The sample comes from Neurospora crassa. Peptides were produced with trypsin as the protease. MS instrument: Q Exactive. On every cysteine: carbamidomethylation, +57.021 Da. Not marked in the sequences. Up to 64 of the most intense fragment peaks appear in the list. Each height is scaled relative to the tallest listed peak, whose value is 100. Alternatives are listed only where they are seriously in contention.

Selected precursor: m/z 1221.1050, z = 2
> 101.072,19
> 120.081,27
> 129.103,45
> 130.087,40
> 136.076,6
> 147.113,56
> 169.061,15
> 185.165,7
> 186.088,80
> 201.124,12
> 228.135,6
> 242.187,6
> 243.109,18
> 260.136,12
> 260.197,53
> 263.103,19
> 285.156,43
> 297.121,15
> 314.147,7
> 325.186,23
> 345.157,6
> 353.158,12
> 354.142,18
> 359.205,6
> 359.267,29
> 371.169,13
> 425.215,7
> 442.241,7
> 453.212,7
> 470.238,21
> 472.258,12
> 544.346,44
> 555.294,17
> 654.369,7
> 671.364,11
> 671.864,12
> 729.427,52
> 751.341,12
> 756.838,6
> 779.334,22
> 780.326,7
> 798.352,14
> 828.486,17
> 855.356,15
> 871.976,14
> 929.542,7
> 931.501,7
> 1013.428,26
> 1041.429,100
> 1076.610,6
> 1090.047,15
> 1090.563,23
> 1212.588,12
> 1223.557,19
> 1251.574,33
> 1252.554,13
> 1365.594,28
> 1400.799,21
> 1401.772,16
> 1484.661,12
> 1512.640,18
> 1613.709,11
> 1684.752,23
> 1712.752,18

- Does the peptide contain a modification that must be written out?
  No reportable modification.

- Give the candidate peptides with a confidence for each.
  FDASYDRGEPLNFTVGQGQVIK, 99%

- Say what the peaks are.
  101.072 immonium Q; 120.081 immonium F; 129.103 y1-H2O; 130.087 y1-NH3; 136.076 immonium Y; 147.113 y1; 186.088 int GQ; 201.124 int TV; 228.135 int LN; 242.187 y2-H2O; 243.109 int GQG; 260.197 y2; 263.103 b2; 285.156 int VGQ; 314.147 int QGQ; 325.186 int PLN; 359.267 y3; 371.169 int GQGQ; 472.258 int PLNF; 544.346 y5; 729.427 y7; 756.838 b13++; 798.352 b14-H2O++; 828.486 y8; 855.356 b7; 871.976 y16++; 929.542 y9; 1013.428 a9; 1041.429 b9; 1076.610 y10; 1090.047 y20++; 1212.588 precursor-NH3++; 1251.574 b11; 1365.594 b12; 1400.799 y13; 1613.709 b14

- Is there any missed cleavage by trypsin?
  Number missed: 1, directly after R7.

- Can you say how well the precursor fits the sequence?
  Computed m/z 1221.1084, giving -2.8 ppm error.